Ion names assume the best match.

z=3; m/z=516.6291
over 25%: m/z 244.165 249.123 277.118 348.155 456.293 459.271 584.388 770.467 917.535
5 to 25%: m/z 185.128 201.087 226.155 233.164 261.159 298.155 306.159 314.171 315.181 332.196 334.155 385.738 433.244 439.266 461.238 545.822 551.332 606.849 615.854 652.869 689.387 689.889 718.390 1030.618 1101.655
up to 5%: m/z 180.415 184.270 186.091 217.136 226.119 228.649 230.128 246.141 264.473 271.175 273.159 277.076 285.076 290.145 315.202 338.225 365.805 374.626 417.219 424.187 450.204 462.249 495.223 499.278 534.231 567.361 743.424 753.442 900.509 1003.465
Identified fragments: y4 456.293, y4(2+) 228.649, y5 +K 584.388, y6 +W 770.467, y6(2+) 385.738, y7 +F 917.535, y7(2+) 459.271, y8 +I 1030.618, y9 +A 1101.655, y9(2+) 551.332, y10(2+) +E 615.854, y11(2+) +F 689.387, y2-NH3 271.175, y4-NH3 439.266, y5-NH3 567.361, y6-NH3 753.442, y7-NH3 900.509, y10-H2O(2+) 606.849, int AI 185.128, int EA 201.087, int KP 226.155, int IF-CO 233.164, int FE-CO 249.123, int IF 261.159, int FE 277.118, int FW-CO 306.159, int EAI 314.171, int WK 315.181, int AIF 332.196, int FW 334.155, int FEA 348.155, int IFEA 461.238, int FWK 462.249, y11(2+)+i 689.889
Proposed peptide: GIFEAIFWKPAIR - 99%
Modifications: none; Elemental formula: C77H114N18O16; Precursor mass error: -0.4 ppm; Intensity explained: 83%; Backbone bonds with an ion: 8 of 12; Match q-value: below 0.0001; Observed mass: 1546.865 Da

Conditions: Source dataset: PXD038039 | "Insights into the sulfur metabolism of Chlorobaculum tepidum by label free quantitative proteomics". The analysed material came from Chlorobaculum tepidum TLS. Experimental condition: material: whole cell lysate; time: 20 hours post incubation. The peptides come from proteins digested with trypsin. The peptide ions were fragmented by HCD.